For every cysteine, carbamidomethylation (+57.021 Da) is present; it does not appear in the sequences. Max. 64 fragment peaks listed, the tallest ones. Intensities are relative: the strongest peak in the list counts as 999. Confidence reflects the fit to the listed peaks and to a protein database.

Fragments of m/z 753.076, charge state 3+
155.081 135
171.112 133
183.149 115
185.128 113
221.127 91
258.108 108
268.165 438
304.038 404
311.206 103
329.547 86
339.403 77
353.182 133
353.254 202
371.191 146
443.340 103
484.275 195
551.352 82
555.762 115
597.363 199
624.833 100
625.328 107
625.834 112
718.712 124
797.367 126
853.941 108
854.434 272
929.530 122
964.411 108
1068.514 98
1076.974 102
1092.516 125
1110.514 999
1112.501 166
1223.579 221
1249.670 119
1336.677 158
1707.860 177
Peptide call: AVGPLIPSSVIIPTDMKDFEK
P(correct): 90%
Mods: none
Chemical formula: C103H169N23O31S
Share of listed intensity explained: 46%
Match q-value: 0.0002
Neutral mass: 2256.206 Da
Residues whose order the peaks leave open: A1-V2, G3-I6, P7-V10, P13-K21
Ion assignments:
  171.112 b2
  268.165 internal GPL
  371.191 internal PSSV
  484.275 internal PSSVI
  551.352 b6
  555.762 y9 2+
  597.363 internal PSSVII
  853.941 y15 2+
  1092.516 y9-H2O
  1110.514 y9
  1223.579 y10
  1336.677 y11

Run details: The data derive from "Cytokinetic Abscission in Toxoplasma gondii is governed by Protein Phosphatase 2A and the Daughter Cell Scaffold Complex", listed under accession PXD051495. The sample was sourced from Toxoplasma gondii. For digestion, trypsin was used. The mass spectrometer used for acquisition was Q Exactive HF.